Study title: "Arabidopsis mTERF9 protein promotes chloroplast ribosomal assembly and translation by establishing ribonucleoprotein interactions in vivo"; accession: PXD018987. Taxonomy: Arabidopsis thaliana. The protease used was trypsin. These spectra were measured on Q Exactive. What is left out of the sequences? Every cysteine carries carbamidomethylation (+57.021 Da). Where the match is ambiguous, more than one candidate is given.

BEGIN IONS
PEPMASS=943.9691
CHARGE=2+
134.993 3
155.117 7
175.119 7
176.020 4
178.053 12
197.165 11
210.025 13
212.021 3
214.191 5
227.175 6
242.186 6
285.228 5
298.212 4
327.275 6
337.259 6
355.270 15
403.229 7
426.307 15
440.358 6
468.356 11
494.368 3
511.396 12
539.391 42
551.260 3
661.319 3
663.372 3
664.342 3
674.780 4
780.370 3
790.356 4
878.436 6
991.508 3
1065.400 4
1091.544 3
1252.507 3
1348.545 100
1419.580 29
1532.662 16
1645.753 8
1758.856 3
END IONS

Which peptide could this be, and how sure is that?
1. KLILAPWCDEEEVER (prob. 0.99)

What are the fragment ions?
y1 at 175.12; a2 at 214.19; internal LI at 227.18; b2 at 242.19; internal ILA at 298.21; a3 at 327.28; b3-H2O at 337.26; b3 at 355.27; y3 at 403.23; a4 at 440.36; b4 at 468.36; a5 at 511.40; b5 at 539.39; y5 at 661.32; y10^2 at 674.78; y6 at 790.36; y10 at 1348.55; y11 at 1419.58; y12 at 1532.66; y13 at 1645.75

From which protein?
Proline--tRNA ligase, cytoplasmic (At3g62120, Q9M1R2), residues 468 to 482; number of other genes with the same peptide: 3.

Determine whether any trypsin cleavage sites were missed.
Cleavage was missed after K1, for a total of 1.

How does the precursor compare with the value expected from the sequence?
Expected m/z 943.9695; deviation -0.4 ppm.